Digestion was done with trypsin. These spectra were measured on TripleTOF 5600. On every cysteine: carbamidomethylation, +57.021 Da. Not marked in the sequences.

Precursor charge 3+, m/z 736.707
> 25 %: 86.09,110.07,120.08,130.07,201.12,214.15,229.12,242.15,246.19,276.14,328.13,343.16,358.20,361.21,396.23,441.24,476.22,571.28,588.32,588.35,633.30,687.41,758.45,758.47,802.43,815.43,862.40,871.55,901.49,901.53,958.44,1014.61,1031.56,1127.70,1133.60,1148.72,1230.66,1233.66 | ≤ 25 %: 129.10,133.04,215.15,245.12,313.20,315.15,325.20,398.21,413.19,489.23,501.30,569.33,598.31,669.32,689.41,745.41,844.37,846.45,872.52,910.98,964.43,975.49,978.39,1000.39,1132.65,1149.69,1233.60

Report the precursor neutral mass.
Take the m/z, subtract 1.00728, multiply what remains by 3, and you get 2207.099 Da.

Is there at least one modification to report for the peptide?
None.

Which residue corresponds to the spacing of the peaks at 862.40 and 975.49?
With a residue mass of 113.08, leucine or isoleucine (L/I) matches the gap of 113.09.

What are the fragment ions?
246.19 y2 +VK | 361.21 y3 +D | 588.35 y6 +GGL | 687.41 y7 +V | 758.45 y8 +A | 871.55 y9 +L | 1031.56 y10 +C | 1233.66 y12 +TT | 242.15 b2 +QL | 588.32 b5 +AQF | 862.40 b7 +CN | 975.49 b8 +I | 844.37 b7-H2O | 958.44 b8-NH3 | 214.15 a2 | 476.22 int ITTC

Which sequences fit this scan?
QLAQFCNITTCLAVGGLDVK
ID confidence: near certain, 98%

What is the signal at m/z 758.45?
The signal at m/z 758.45 corresponds to y8, namely the last 8 residues (AVGGLDVK), charge 1+.

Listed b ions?
b2, b5, b7 and b8.